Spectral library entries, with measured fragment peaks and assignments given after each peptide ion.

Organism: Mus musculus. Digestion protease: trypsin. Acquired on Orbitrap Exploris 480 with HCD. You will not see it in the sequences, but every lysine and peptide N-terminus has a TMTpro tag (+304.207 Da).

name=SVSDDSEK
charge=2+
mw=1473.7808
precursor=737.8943
1319.664 = 100; 1318.658 = 65; 230.169 = 48;
808.397 = 43 [b5]; 392.245 = 38 [b1]; 667.391 = 38 [y3];
1317.656 = 38; 451.317 = 37 [y1]; 226.638 = 30;
782.418 = 28 [y4]; 693.370 = 27 [b4]; 984.476 = 22 [y6];
305.213 = 22 [intact tag]; 491.313 = 22 [b2]; 1024.470 = 20 [b7];
226.630 = 19; 1302.647 = 16; 1245.620 = 16;
1301.652 = 15; 1300.649 = 12; 895.429 = 11 [b6];
1170.574 = 11; 1083.544 = 11 [y7]; 578.344 = 10 [b3];
897.443 = 10 [y5]; 580.358 = 9 [y2]; 1042.483 = 8;
173.149 = 8; 388.286 = 7; 463.318 = 7 [a2];
364.249 = 6 [a1]; 996.475 = 6 [a7]; 1090.500 = 6;
728.889 = 6 [prec-H2O²⁺]; 1299.644 = 5; 1016.457 = 4;
1227.599 = 4; 1289.643 = 4; 1041.494 = 4;
829.357 = 4; 473.302 = 4 [b2-H2O]; 867.432 = 4 [a6];
248.192 = 4; 1015.457 = 3; 1089.499 = 3;
1313.651 = 3; 711.380 = 3; 1316.651 = 3;
1006.462 = 3 [b7-H2O]; 1152.569 = 3; 828.353 = 3;
755.314 = 3; 1164.547 = 3; 512.275 = 3;
1320.754 = 3; 1088.496 = 3; 1160.529 = 3;
419.256 = 3; 585.790 = 3; 627.300 = 3;
1347.650 = 3; 966.463 = 2 [y6-H2O]; 1262.921 = 2;
595.367 = 2
Confidence: almost certain

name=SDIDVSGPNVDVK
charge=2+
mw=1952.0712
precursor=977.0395
226.633 = 100; 735.381 = 61 [b4]; 451.318 = 42 [y1];
550.385 = 36 [y2]; 507.271 = 31 [b2]; 230.169 = 29;
834.451 = 24 [b5]; 226.641 = 20; 1797.957 = 19;
1403.695 = 18 [b11]; 665.412 = 16 [y3]; 1032.598 = 15 [y7];
305.213 = 13 [intact tag]; 921.481 = 13 [b6]; 1795.954 = 12;
1119.631 = 10 [y8]; 620.353 = 10 [b3]; 1218.691 = 10 [y9];
1288.663 = 10 [b10]; 932.519 = 9; 903.468 = 8 [b6-H2O];
764.479 = 7 [y4]; 592.361 = 7 [a3]; 522.352 = 7;
1189.594 = 7 [b9]; 850.169 = 6; 1333.725 = 6 [y10];
392.245 = 6 [b1]; 968.039 = 6 [prec-H2O²⁺]; 676.632 = 6;
388.286 = 6; 1213.705 = 6; 830.842 = 6;
259.030 = 5; 340.317 = 5; 615.811 = 5;
509.398 = 5; 1435.264 = 5; 491.016 = 5;
252.420 = 5; 329.178 = 5; 171.131 = 5;
238.447 = 5; 636.689 = 5; 345.685 = 5;
374.988 = 5; 212.234 = 5; 514.811 = 5;
676.061 = 5; 215.447 = 5; 246.101 = 5;
173.543 = 4
Confidence: almost certain